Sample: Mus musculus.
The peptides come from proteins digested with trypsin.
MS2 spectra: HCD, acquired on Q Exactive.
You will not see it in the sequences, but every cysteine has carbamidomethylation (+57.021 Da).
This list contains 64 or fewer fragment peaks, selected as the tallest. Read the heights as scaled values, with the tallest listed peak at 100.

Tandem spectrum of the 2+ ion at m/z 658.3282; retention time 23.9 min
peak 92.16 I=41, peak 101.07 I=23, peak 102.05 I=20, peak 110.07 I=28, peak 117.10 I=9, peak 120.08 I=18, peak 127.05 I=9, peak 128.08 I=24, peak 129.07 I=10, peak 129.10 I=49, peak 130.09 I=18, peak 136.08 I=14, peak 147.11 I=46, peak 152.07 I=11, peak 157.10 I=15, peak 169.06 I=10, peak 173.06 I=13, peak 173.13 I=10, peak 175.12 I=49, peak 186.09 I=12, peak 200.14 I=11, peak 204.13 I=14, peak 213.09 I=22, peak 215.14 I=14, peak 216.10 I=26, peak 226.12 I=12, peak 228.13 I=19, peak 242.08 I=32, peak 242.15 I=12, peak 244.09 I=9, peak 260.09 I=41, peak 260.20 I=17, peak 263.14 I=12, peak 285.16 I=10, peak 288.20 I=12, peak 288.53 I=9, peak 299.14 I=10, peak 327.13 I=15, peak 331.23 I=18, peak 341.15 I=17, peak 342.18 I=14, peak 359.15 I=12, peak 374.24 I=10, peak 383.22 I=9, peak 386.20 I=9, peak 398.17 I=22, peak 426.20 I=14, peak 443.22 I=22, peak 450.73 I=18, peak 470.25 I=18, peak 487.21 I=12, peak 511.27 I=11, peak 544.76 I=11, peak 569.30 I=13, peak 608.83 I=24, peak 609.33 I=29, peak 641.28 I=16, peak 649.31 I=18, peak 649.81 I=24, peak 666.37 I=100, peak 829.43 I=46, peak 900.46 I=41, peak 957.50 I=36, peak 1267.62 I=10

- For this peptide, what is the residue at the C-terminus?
  R, that is, arginine.

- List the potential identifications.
  DGSVQYPVSHAR
How sure: 99%
Other possibilities: -

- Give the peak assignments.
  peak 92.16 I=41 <unknown>, peak 101.07 I=23 <imm(Q)>, peak 102.05 I=20 <unknown>, peak 110.07 I=28 <imm(H)>, peak 117.10 I=9 <unknown>, peak 120.08 I=18 <unknown>, peak 127.05 I=9 <unknown>, peak 128.08 I=24 <unknown>, peak 129.07 I=10 <unknown>, peak 129.10 I=49 <unknown>, peak 130.09 I=18 <unknown>, peak 136.08 I=14 <imm(Y)>, peak 147.11 I=46 <unknown>, peak 152.07 I=11 <unknown>, peak 157.10 I=15 <unknown>, peak 169.06 I=10 <unknown>, peak 173.06 I=13 <b2+>, peak 173.13 I=10 <unknown>, peak 175.12 I=49 <y1+>, peak 186.09 I=12 <unknown>, peak 200.14 I=11 <unknown>, peak 204.13 I=14 <unknown>, peak 213.09 I=22 <unknown>, peak 215.14 I=14 <unknown>, peak 216.10 I=26 <unknown>, peak 226.12 I=12 <unknown>, peak 228.13 I=19 <unknown>, peak 242.08 I=32 <b3-H2O+>, peak 242.15 I=12 <unknown>, peak 244.09 I=9 <unknown>, peak 260.09 I=41 <b3+>, peak 260.20 I=17 <unknown>, peak 263.14 I=12 <unknown>, peak 285.16 I=10 <unknown>, peak 288.20 I=12 <unknown>, peak 288.53 I=9 <unknown>, peak 299.14 I=10 <unknown>, peak 327.13 I=15 <unknown>, peak 331.23 I=18 <unknown>, peak 341.15 I=17 <b4-H2O+>, peak 342.18 I=14 <unknown>, peak 359.15 I=12 <b4+>, peak 374.24 I=10 <unknown>, peak 383.22 I=9 <y3+>, peak 386.20 I=9 <unknown>, peak 398.17 I=22 <unknown>, peak 426.20 I=14 <unknown>, peak 443.22 I=22 <unknown>, peak 450.73 I=18 <unknown>, peak 470.25 I=18 <y4+>, peak 487.21 I=12 <b5+>, peak 511.27 I=11 <unknown>, peak 544.76 I=11 <unknown>, peak 569.30 I=13 <unknown>, peak 608.83 I=24 <unknown>, peak 609.33 I=29 <unknown>, peak 641.28 I=16 <unknown>, peak 649.31 I=18 <precursor-H2O++>, peak 649.81 I=24 <precursor-NH3++>, peak 666.37 I=100 <y6+>, peak 829.43 I=46 <y7+>, peak 900.46 I=41 <unknown>, peak 957.50 I=36 <y8+>, peak 1267.62 I=10 <unknown>

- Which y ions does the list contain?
  y1, y3, y4, y6, y7 and y8.